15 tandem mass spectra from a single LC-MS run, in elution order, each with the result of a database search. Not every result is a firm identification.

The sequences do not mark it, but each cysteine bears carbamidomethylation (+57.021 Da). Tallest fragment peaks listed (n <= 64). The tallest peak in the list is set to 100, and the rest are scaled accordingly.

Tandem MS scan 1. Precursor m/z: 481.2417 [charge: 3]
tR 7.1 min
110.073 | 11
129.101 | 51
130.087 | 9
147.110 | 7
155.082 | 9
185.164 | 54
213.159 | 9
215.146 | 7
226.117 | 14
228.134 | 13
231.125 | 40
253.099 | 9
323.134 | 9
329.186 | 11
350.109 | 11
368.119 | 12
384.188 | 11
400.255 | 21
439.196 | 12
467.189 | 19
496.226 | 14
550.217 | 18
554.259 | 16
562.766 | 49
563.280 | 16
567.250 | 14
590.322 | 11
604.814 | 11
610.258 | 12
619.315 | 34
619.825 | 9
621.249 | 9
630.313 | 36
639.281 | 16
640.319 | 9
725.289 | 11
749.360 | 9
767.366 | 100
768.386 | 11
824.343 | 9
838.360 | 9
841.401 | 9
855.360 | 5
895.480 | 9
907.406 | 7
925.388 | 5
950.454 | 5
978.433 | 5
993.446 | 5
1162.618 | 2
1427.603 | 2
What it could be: unassigned

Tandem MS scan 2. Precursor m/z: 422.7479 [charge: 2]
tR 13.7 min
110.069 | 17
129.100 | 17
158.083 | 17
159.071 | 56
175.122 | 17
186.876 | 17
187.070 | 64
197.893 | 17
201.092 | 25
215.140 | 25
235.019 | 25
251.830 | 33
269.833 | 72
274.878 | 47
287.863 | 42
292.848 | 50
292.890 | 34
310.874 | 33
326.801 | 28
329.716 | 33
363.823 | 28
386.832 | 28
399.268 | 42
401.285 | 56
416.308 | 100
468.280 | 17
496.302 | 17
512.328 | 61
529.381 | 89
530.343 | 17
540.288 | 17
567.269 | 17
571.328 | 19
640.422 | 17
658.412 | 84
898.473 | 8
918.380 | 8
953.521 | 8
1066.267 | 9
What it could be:
  DAEKILR (confidence 0.50)
Peak identities:
110.069 | 17 ?
129.100 | 17 ?
158.083 | 17 ?
159.071 | 56 ?
175.122 | 17 y1
186.876 | 17 ?
187.070 | 64 b2
197.893 | 17 ?
201.092 | 25 ?
215.140 | 25 ?
235.019 | 25 ?
251.830 | 33 ?
269.833 | 72 ?
274.878 | 47 ?
287.863 | 42 ?
292.848 | 50 ?
292.890 | 34 ?
310.874 | 33 ?
326.801 | 28 ?
329.716 | 33 y5++
363.823 | 28 ?
386.832 | 28 ?
399.268 | 42 ?
401.285 | 56 y3
416.308 | 100 ?
468.280 | 17 ?
496.302 | 17 ?
512.328 | 61 ?
529.381 | 89 y4
530.343 | 17 ?
540.288 | 17 ?
567.269 | 17 ?
571.328 | 19 ?
640.422 | 17 y5-H2O
658.412 | 84 y5
898.473 | 8 ?
918.380 | 8 ?
953.521 | 8 ?
1066.267 | 9 ?

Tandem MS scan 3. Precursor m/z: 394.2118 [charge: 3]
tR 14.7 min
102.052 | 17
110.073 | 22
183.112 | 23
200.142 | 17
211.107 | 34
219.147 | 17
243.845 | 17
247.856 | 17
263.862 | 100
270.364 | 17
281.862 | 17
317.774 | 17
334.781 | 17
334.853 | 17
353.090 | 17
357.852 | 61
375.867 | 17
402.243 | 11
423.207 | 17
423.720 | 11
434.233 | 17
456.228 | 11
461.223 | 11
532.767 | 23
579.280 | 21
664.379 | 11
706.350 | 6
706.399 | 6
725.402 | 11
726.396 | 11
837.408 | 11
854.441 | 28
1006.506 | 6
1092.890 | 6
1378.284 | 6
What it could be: none found

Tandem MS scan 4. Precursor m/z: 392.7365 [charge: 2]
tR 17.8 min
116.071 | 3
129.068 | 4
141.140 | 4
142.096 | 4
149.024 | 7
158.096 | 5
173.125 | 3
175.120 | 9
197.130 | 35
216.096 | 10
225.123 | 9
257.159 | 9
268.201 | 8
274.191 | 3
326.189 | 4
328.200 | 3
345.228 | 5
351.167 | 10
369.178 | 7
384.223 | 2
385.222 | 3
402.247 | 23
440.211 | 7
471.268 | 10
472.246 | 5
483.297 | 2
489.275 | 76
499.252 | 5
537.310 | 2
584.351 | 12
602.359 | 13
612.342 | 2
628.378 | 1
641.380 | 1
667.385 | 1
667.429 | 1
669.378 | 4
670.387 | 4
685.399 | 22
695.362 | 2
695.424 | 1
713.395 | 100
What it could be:
  VPNISVR (confidence 0.55)
Peak identities:
116.071 | 3 ?
129.068 | 4 ?
141.140 | 4 ?
142.096 | 4 ?
149.024 | 7 ?
158.096 | 5 ?
173.125 | 3 ?
175.120 | 9 y1
197.130 | 35 b2
216.096 | 10 ?
225.123 | 9 ?
257.159 | 9 y2-NH3
268.201 | 8 ?
274.191 | 3 y2
326.189 | 4 ?
328.200 | 3 ?
345.228 | 5 ?
351.167 | 10 ?
369.178 | 7 ?
384.223 | 2 precursor-NH3++
385.222 | 3 ?
402.247 | 23 ?
440.211 | 7 ?
471.268 | 10 ?
472.246 | 5 ?
483.297 | 2 ?
489.275 | 76 ?
499.252 | 5 ?
537.310 | 2 ?
584.351 | 12 ?
602.359 | 13 ?
612.342 | 2 ?
628.378 | 1 ?
641.380 | 1 ?
667.385 | 1 y6-H2O
667.429 | 1 ?
669.378 | 4 ?
670.387 | 4 ?
685.399 | 22 y6
695.362 | 2 ?
695.424 | 1 ?
713.395 | 100 ?

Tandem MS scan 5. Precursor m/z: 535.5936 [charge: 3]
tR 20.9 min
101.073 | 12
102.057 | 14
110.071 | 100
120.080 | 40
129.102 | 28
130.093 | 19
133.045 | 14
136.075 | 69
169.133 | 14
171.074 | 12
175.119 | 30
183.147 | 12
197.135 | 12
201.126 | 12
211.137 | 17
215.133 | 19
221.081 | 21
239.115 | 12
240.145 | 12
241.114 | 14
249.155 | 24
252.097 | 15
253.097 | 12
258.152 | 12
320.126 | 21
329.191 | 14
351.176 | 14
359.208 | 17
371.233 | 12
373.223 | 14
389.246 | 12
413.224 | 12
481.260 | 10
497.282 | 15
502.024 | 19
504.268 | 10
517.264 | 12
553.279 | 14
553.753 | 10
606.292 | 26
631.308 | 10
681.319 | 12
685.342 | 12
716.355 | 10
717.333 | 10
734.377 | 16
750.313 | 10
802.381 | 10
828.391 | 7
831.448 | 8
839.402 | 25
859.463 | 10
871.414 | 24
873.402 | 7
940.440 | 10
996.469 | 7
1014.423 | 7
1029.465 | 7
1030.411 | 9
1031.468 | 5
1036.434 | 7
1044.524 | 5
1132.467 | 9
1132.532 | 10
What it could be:
  LYPVTCHQGCTLR (confidence 0.70)
Peak identities:
101.073 | 12 ?
102.057 | 14 ?
110.071 | 100 imm. H
120.080 | 40 ?
129.102 | 28 ?
130.093 | 19 ?
133.045 | 14 ?
136.075 | 69 imm. Y
169.133 | 14 ?
171.074 | 12 ?
175.119 | 30 y1
183.147 | 12 ?
197.135 | 12 ?
201.126 | 12 ?
211.137 | 17 ?
215.133 | 19 ?
221.081 | 21 ?
239.115 | 12 ?
240.145 | 12 ?
241.114 | 14 ?
249.155 | 24 a2
252.097 | 15 ?
253.097 | 12 ?
258.152 | 12 ?
320.126 | 21 ?
329.191 | 14 ?
351.176 | 14 ?
359.208 | 17 ?
371.233 | 12 ?
373.223 | 14 ?
389.246 | 12 y3
413.224 | 12 ?
481.260 | 10 ?
497.282 | 15 ?
502.024 | 19 ?
504.268 | 10 ?
517.264 | 12 ?
553.279 | 14 ?
553.753 | 10 ?
606.292 | 26 y5
631.308 | 10 ?
681.319 | 12 ?
685.342 | 12 ?
716.355 | 10 b6-H2O
717.333 | 10 y6-NH3
734.377 | 16 ?
750.313 | 10 ?
802.381 | 10 ?
828.391 | 7 ?
831.448 | 8 ?
839.402 | 25 ?
859.463 | 10 ?
871.414 | 24 b7
873.402 | 7 ?
940.440 | 10 ?
996.469 | 7 ?
1014.423 | 7 y8-NH3
1029.465 | 7 ?
1030.411 | 9 ?
1031.468 | 5 y8
1036.434 | 7 ?
1044.524 | 5 ?
1132.467 | 9 ?
1132.532 | 10 ?

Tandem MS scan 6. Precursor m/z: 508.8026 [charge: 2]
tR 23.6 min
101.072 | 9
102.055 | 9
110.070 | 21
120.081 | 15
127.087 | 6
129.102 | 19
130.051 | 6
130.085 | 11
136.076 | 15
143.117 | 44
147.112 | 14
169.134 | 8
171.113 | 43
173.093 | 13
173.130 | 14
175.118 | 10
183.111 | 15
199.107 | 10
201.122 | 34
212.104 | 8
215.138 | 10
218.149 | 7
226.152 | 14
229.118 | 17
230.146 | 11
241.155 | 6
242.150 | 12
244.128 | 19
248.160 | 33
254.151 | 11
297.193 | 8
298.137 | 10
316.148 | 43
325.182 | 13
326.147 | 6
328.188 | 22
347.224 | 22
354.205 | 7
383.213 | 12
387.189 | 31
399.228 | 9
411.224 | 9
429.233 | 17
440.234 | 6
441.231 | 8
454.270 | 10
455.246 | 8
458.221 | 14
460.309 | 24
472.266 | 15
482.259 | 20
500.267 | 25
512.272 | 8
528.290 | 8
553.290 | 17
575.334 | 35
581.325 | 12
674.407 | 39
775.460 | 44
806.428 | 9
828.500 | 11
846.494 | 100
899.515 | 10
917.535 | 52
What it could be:
  TIQDLVSLK (confidence 0.65)
Peak identities:
101.072 | 9 imm. Q
102.055 | 9 ?
110.070 | 21 ?
120.081 | 15 ?
127.087 | 6 ?
129.102 | 19 y1-H2O
130.051 | 6 ?
130.085 | 11 y1-NH3
136.076 | 15 ?
143.117 | 44 ?
147.112 | 14 y1
169.134 | 8 ?
171.113 | 43 ?
173.093 | 13 ?
173.130 | 14 ?
175.118 | 10 ?
183.111 | 15 ?
199.107 | 10 ?
201.122 | 34 ?
212.104 | 8 ?
215.138 | 10 b2
218.149 | 7 ?
226.152 | 14 ?
229.118 | 17 ?
230.146 | 11 ?
241.155 | 6 ?
242.150 | 12 ?
244.128 | 19 ?
248.160 | 33 ?
254.151 | 11 ?
297.193 | 8 ?
298.137 | 10 ?
316.148 | 43 ?
325.182 | 13 b3-H2O
326.147 | 6 ?
328.188 | 22 ?
347.224 | 22 y3
354.205 | 7 ?
383.213 | 12 ?
387.189 | 31 ?
399.228 | 9 ?
411.224 | 9 ?
429.233 | 17 ?
440.234 | 6 ?
441.231 | 8 ?
454.270 | 10 ?
455.246 | 8 ?
458.221 | 14 b4
460.309 | 24 ?
472.266 | 15 ?
482.259 | 20 ?
500.267 | 25 ?
512.272 | 8 ?
528.290 | 8 ?
553.290 | 17 b5-H2O
575.334 | 35 ?
581.325 | 12 ?
674.407 | 39 y6
775.460 | 44 ?
806.428 | 9 ?
828.500 | 11 ?
846.494 | 100 ?
899.515 | 10 ?
917.535 | 52 ?

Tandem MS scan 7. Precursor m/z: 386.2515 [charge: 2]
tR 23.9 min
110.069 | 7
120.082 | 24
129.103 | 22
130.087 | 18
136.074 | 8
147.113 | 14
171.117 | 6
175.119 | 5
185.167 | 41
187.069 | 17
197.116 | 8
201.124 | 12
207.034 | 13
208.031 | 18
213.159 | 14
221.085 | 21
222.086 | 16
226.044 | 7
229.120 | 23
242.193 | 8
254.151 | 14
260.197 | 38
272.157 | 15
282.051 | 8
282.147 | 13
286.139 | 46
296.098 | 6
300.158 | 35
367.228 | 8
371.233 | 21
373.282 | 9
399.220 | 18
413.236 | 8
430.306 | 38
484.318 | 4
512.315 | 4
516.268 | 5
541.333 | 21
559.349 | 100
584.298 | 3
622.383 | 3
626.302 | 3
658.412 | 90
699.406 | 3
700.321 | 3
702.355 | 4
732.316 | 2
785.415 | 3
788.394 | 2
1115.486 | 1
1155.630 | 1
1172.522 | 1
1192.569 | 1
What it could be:
  IVEGILK (confidence 0.95)
Precursor error: -2.3 ppm
Stretches of unproven order: none
Peak identities:
110.069 | 7 ?
120.082 | 24 ?
129.103 | 22 y1-H2O
130.087 | 18 y1-NH3
136.074 | 8 ?
147.113 | 14 y1
171.117 | 6 ?
175.119 | 5 ?
185.167 | 41 a2
187.069 | 17 ?
197.116 | 8 ?
201.124 | 12 internal VE-CO
207.034 | 13 ?
208.031 | 18 ?
213.159 | 14 b2
221.085 | 21 ?
222.086 | 16 ?
226.044 | 7 ?
229.120 | 23 internal VE
242.193 | 8 ?
254.151 | 14 ?
260.197 | 38 y2
272.157 | 15 ?
282.051 | 8 ?
282.147 | 13 internal EGI-H2O
286.139 | 46 internal VEG
296.098 | 6 ?
300.158 | 35 internal EGI
367.228 | 8 ?
371.233 | 21 ?
373.282 | 9 y3
399.220 | 18 b4
413.236 | 8 ?
430.306 | 38 y4
484.318 | 4 ?
512.315 | 4 b5
516.268 | 5 ?
541.333 | 21 y5-H2O
559.349 | 100 y5
584.298 | 3 ?
622.383 | 3 ?
626.302 | 3 ?
658.412 | 90 y6
699.406 | 3 ?
700.321 | 3 ?
702.355 | 4 ?
732.316 | 2 ?
785.415 | 3 ?
788.394 | 2 ?
1115.486 | 1 ?
1155.630 | 1 ?
1172.522 | 1 ?
1192.569 | 1 ?

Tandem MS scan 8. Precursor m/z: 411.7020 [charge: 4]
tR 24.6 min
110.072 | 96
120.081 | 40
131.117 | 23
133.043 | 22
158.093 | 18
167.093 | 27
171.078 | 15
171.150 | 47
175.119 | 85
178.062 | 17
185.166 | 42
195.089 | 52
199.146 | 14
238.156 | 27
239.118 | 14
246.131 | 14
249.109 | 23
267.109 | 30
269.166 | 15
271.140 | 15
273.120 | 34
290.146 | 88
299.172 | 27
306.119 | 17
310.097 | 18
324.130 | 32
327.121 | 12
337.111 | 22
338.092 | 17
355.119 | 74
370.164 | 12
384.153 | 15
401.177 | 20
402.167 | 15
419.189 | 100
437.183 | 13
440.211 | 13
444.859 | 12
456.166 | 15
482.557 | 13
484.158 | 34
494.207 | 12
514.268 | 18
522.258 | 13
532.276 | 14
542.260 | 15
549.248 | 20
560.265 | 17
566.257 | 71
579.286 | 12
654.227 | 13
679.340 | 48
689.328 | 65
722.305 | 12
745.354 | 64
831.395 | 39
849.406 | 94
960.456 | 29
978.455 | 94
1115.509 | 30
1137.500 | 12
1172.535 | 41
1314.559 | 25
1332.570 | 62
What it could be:
  GGGVGVGGGGTGVGGGDRDR (confidence 0.35)
  DLVGHETDMILDER picked at isotope +1 (confidence 0.05)
More than one sequence is compatible with the scan.
Peak identities (top candidate):
110.072 | 96 ?
120.081 | 40 ?
131.117 | 23 ?
133.043 | 22 ?
158.093 | 18 y1-NH3
167.093 | 27 ?
171.078 | 15 ?
171.150 | 47 ?
175.119 | 85 y1
178.062 | 17 ?
185.166 | 42 ?
195.089 | 52 ?
199.146 | 14 ?
238.156 | 27 ?
239.118 | 14 ?
246.131 | 14 ?
249.109 | 23 ?
267.109 | 30 ?
269.166 | 15 ?
271.140 | 15 b4
273.120 | 34 y2-NH3
290.146 | 88 y2
299.172 | 27 ?
306.119 | 17 ?
310.097 | 18 ?
324.130 | 32 ?
327.121 | 12 ?
337.111 | 22 ?
338.092 | 17 ?
355.119 | 74 ?
370.164 | 12 ?
384.153 | 15 ?
401.177 | 20 ?
402.167 | 15 ?
419.189 | 100 ?
437.183 | 13 ?
440.211 | 13 ?
444.859 | 12 ?
456.166 | 15 ?
482.557 | 13 ?
484.158 | 34 ?
494.207 | 12 ?
514.268 | 18 ?
522.258 | 13 ?
532.276 | 14 ?
542.260 | 15 ?
549.248 | 20 ?
560.265 | 17 ?
566.257 | 71 ?
579.286 | 12 ?
654.227 | 13 ?
679.340 | 48 ?
689.328 | 65 ?
722.305 | 12 ?
745.354 | 64 ?
831.395 | 39 y8
849.406 | 94 ?
960.456 | 29 ?
978.455 | 94 ?
1115.509 | 30 ?
1137.500 | 12 ?
1172.535 | 41 ?
1314.559 | 25 ?
1332.570 | 62 ?

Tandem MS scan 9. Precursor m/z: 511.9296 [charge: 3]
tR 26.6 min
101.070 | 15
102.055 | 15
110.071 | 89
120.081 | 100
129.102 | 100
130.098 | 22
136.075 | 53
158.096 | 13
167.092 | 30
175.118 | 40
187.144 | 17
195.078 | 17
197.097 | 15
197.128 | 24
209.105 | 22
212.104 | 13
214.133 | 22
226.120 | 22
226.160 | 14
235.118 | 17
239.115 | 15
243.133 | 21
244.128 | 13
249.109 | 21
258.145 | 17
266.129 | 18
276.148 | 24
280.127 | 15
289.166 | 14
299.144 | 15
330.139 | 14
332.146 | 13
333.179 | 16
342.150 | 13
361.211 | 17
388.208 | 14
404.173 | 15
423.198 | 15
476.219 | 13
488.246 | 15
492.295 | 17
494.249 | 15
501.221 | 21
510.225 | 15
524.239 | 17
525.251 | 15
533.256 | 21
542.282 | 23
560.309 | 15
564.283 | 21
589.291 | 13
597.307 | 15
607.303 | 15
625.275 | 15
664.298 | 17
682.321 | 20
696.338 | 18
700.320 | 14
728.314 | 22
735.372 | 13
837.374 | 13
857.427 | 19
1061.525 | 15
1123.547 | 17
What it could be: none found

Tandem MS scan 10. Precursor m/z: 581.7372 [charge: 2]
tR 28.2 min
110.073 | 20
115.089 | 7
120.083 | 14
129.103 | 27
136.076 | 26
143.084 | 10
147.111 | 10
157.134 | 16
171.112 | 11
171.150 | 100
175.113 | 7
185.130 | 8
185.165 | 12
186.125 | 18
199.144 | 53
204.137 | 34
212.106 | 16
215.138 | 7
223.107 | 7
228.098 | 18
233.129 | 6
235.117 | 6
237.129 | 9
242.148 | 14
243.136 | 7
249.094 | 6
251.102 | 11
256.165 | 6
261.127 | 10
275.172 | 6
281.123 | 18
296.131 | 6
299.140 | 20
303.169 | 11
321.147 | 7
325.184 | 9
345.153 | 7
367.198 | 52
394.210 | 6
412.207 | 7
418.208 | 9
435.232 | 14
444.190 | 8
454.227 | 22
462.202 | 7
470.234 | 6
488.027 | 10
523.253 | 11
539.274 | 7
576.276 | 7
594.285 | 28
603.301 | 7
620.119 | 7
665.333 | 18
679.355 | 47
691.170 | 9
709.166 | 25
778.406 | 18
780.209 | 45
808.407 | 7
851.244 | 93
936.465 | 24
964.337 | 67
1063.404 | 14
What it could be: no reliable match

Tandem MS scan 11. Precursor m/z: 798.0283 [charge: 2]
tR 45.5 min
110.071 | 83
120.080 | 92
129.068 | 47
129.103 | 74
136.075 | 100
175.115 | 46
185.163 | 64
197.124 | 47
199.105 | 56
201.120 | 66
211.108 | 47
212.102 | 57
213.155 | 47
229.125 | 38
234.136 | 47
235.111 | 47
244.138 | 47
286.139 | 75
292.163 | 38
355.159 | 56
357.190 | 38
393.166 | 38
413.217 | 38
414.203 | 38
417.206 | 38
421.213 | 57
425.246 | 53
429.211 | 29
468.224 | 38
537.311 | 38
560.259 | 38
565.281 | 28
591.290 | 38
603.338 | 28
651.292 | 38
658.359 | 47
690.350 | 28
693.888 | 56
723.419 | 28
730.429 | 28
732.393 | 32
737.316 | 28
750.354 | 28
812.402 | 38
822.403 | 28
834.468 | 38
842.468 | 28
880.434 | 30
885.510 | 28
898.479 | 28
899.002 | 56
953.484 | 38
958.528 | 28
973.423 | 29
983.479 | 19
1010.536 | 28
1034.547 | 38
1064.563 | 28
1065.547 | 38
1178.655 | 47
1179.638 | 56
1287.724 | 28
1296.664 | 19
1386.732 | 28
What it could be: no confident match

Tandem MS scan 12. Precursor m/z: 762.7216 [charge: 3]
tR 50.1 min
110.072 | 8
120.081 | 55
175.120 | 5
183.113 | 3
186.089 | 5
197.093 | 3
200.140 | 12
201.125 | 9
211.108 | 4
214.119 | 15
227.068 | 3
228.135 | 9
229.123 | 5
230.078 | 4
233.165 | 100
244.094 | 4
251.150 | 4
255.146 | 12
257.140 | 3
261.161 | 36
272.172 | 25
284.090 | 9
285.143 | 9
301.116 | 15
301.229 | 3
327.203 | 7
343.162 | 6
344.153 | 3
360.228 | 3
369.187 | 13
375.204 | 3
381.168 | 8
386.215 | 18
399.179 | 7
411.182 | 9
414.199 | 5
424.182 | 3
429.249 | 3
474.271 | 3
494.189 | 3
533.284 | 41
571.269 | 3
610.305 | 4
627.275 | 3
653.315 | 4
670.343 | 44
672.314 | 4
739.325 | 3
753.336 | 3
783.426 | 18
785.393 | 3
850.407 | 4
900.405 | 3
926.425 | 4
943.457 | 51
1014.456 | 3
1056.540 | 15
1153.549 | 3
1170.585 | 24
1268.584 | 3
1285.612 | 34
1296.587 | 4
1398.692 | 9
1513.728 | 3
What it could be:
  FIVNLGQDIDNLCLHFNPR picked at isotope +1 (confidence 0.90)
Stretches of unproven order: F1-I2, L5-Q7
Peak identities:
110.072 | 8 imm. H
120.081 | 55 imm. F
175.120 | 5 y1
183.113 | 3 ?
186.089 | 5 internal GQ
197.093 | 3 ?
200.140 | 12 internal NL-CO
201.125 | 9 ?
211.108 | 4 ?
214.119 | 15 internal VN
227.068 | 3 ?
228.135 | 9 internal NL
229.123 | 5 ?
230.078 | 4 internal DN
233.165 | 100 a2
244.094 | 4 internal QD
251.150 | 4 internal LH
255.146 | 12 y2-NH3
257.140 | 3 ?
261.161 | 36 b2
272.172 | 25 y2
284.090 | 9 ?
285.143 | 9 ?
301.116 | 15 internal GQD
301.229 | 3 ?
327.203 | 7 internal IVN
343.162 | 6 internal IDN
344.153 | 3 ?
360.228 | 3 b3
369.187 | 13 y3-NH3
375.204 | 3 ?
381.168 | 8 ?
386.215 | 18 y3
399.179 | 7 internal HFN
411.182 | 9 internal CLH
414.199 | 5 internal LGQD
424.182 | 3 ?
429.249 | 3 ?
474.271 | 3 b4
494.189 | 3 ?
533.284 | 41 y4
571.269 | 3 ?
610.305 | 4 ?
627.275 | 3 ?
653.315 | 4 y5-NH3
670.343 | 44 y5
672.314 | 4 ?
739.325 | 3 ?
753.336 | 3 ?
783.426 | 18 y6
785.393 | 3 ?
850.407 | 4 ?
900.405 | 3 ?
926.425 | 4 y7-NH3
943.457 | 51 y7
1014.456 | 3 ?
1056.540 | 15 y8
1153.549 | 3 y9-NH3
1170.585 | 24 y9
1268.584 | 3 y10-NH3
1285.612 | 34 y10
1296.587 | 4 ?
1398.692 | 9 y11
1513.728 | 3 y12

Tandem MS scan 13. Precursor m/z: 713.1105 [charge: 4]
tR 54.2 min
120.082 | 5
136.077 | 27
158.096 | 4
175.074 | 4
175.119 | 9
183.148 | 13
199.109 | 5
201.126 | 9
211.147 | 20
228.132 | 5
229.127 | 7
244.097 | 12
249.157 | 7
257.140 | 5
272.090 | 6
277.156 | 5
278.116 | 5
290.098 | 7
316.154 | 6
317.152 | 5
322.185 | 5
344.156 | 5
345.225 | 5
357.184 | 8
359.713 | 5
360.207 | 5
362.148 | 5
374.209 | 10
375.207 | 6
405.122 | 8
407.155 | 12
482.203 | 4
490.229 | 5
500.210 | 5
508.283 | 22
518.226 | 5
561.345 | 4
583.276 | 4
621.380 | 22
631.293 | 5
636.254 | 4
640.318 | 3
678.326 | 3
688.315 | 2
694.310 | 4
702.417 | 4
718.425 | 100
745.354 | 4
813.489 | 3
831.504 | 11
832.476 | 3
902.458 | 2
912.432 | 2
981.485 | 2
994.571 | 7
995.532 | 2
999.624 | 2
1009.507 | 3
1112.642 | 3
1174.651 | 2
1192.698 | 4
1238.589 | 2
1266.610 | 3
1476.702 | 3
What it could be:
  LDSSDIYNELKDTYPTYLPLYVAR (confidence 0.90)
Precursor error: -1.5 ppm
Stretches of unproven order: L1-S3, S4-I6, Y7-T16, V22-A23
Peak identities:
120.082 | 5 ?
136.077 | 27 imm. Y
158.096 | 4 ?
175.074 | 4 ?
175.119 | 9 y1
183.148 | 13 ?
199.109 | 5 internal PT
201.126 | 9 a2
211.147 | 20 ?
228.132 | 5 ?
229.127 | 7 y2-NH3
244.097 | 12 ?
249.157 | 7 ?
257.140 | 5 ?
272.090 | 6 internal DSS-H2O
277.156 | 5 internal IY
278.116 | 5 ?
290.098 | 7 internal DSS
316.154 | 6 b3
317.152 | 5 ?
322.185 | 5 ?
344.156 | 5 ?
345.225 | 5 y3
357.184 | 8 ?
359.713 | 5 y6++
360.207 | 5 ?
362.148 | 5 ?
374.209 | 10 internal YLP
375.207 | 6 ?
405.122 | 8 ?
407.155 | 12 internal YNE
482.203 | 4 ?
490.229 | 5 ?
500.210 | 5 ?
508.283 | 22 y4
518.226 | 5 ?
561.345 | 4 ?
583.276 | 4 ?
621.380 | 22 y5
631.293 | 5 b6
636.254 | 4 ?
640.318 | 3 ?
678.326 | 3 ?
688.315 | 2 b12-H2O++
694.310 | 4 ?
702.417 | 4 ?
718.425 | 100 y6
745.354 | 4 ?
813.489 | 3 ?
831.504 | 11 y7
832.476 | 3 ?
902.458 | 2 ?
912.432 | 2 ?
981.485 | 2 ?
994.571 | 7 y8
995.532 | 2 ?
999.624 | 2 ?
1009.507 | 3 ?
1112.642 | 3 ?
1174.651 | 2 y10-H2O
1192.698 | 4 ?
1238.589 | 2 ?
1266.610 | 3 ?
1476.702 | 3 b13-H2O

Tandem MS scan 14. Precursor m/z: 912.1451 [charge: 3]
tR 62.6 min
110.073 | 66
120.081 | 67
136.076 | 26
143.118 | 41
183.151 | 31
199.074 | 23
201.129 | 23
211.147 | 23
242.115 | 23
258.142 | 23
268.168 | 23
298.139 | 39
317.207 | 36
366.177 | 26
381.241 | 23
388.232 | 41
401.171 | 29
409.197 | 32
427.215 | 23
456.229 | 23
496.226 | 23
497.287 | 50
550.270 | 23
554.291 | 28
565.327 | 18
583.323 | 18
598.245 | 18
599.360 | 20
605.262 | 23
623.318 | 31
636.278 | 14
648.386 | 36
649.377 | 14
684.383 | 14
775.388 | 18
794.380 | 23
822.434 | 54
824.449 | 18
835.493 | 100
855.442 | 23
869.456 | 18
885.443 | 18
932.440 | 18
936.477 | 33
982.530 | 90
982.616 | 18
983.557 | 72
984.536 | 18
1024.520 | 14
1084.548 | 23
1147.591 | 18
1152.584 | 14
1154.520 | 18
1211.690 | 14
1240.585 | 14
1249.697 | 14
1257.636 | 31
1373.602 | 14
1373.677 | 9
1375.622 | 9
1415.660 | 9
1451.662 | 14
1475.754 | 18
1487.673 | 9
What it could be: none found

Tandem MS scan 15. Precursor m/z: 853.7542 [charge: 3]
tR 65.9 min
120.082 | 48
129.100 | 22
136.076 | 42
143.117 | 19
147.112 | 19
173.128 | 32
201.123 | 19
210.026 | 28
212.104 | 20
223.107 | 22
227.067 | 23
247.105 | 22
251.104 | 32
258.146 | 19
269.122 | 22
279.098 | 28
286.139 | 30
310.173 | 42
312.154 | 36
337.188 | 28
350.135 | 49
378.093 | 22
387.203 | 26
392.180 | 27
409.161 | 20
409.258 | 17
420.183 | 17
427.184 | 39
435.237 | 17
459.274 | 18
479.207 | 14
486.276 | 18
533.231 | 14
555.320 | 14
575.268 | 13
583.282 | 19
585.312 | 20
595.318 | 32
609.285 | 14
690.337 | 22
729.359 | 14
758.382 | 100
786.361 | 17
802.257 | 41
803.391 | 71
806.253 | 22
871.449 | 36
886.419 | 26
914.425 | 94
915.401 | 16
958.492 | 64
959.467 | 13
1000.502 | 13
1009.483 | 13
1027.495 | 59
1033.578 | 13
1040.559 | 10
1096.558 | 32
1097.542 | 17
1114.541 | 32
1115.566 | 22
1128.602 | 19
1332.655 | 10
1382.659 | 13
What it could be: no confident match

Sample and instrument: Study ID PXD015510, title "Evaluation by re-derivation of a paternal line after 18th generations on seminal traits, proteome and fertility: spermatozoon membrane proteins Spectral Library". Species sampled: Oryctolagus cuniculus cuniculus. The study asks whether 18 generations of selection for daily growth in a paternal rabbit line changed seminal traits, seminal plasma and sperm proteome, and fertility, comparing two groups re-derived from vitrified embryos. This dataset is the spectral library for spermatozoon membrane proteins, built from a pool of all membrane samples. Conditions of this sample: strain: paternal line R; material: spermatozoa. Protein digestion was performed with trypsin. Tandem mass spectra were obtained on TripleTOF 5600.